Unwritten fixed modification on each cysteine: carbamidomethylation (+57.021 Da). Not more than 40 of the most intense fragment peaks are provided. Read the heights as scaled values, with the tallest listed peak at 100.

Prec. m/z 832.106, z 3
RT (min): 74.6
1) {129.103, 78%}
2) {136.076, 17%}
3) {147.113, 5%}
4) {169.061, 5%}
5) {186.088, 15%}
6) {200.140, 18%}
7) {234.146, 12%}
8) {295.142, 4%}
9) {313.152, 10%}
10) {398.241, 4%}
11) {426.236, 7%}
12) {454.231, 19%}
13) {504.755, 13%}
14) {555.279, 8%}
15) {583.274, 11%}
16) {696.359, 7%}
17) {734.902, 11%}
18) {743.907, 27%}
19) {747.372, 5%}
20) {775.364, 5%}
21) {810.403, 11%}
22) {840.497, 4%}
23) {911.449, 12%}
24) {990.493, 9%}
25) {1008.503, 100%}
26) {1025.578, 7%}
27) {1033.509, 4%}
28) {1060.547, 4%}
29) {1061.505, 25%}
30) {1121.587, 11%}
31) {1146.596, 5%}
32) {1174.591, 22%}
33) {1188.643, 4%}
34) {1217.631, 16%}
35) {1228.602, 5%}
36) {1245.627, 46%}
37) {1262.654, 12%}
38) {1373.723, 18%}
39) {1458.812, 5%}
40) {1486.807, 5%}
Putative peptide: ANYNALREELAKIPTNLEGYSK
ID confidence: 99%
Chemical formula: C110H176N30O36 | Calculated mass: 2493.2864 Da | Bond coverage: 13 of 21 | Precursor neutral mass: 2493.296 Da
Annotated peaks: 1008.503 = y9; 129.103 = y1-H2O; 1245.627 = b11; 743.907 = b13++; 1061.505 = b9; 1174.591 = b10; 454.231 = y4; 200.140 = internal AK; 1373.723 = b12; 136.076 = imm(Y); 1217.631 = a11; 186.088 = b2; 504.755 = y9++; 911.449 = y8; 234.146 = y2; 583.274 = y5; 734.902 = b13-H2O++; 810.403 = y7; 1121.587 = y10; 313.152 = internal PTN; 990.493 = y9-H2O; 555.279 = internal PTNLE; 426.236 = internal IPTN; 696.359 = y6; 147.113 = y1; 1458.812 = a13; 1146.596 = y20-NH3++; 1486.807 = b13; 169.061 = b2-NH3; 1228.602 = b11-NH3; 1033.509 = a9; 295.142 = internal PTN-H2O

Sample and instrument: The enzyme used for digestion was trypsin. Spectra were recorded on Orbitrap Fusion Lumos using HCD fragmentation.